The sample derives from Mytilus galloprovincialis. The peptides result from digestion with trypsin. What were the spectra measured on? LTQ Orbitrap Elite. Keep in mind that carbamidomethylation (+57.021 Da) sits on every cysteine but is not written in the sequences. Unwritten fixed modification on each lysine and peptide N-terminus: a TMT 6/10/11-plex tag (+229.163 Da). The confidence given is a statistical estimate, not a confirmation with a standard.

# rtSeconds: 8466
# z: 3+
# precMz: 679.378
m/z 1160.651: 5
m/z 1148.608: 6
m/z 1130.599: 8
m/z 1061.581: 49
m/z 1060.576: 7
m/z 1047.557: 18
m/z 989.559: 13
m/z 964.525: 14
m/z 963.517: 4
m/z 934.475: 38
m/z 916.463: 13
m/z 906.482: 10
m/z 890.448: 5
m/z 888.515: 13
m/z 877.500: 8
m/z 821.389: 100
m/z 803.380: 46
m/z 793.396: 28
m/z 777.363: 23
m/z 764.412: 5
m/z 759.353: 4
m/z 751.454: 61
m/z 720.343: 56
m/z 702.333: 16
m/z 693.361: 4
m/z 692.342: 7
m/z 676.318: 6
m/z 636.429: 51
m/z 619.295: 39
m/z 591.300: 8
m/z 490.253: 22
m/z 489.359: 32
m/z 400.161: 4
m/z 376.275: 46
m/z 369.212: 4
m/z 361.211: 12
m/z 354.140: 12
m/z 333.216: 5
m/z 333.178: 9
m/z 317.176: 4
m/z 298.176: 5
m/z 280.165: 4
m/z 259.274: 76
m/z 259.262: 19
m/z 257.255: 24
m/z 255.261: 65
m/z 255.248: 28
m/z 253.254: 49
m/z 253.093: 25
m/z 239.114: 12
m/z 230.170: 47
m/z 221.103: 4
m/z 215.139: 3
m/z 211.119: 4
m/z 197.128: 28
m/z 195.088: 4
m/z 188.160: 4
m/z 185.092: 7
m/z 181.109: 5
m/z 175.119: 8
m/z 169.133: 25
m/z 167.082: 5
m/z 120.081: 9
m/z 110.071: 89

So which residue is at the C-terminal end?
K = lysine.

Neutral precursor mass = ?
A neutral mass of 2035.112 Da follows from (m/z − 1.00728) × 3.

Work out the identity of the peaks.
376.275: y1
489.359: y2
636.429: y3
751.454: y4
888.515: y5
989.559: y6
361.211: b1
490.253: b2
619.295: b3
720.343: b4
821.389: b5
934.475: b6
1047.557: b7
1148.608: b8
702.333: b4-18
803.380: b5-18
916.463: b6-18
1130.599: b8-18
333.216: a1
591.300: a3
793.396: a5
906.482: a6
197.128: int. TI-18
211.119: int. TH-28
215.139: int. TI
221.103: int. TH-18
239.114: int. TH
253.093: int. HD
354.140: int. THD
400.161: int. HDF
110.071: H immonium
120.081: F immonium
230.170: cleaved tag

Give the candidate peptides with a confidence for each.
MEETTILTHDFLK - 99%

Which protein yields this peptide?
Cysteine dioxygenase (MGAL_10B022145, A0A8B6HPZ2), residues 121 to 133.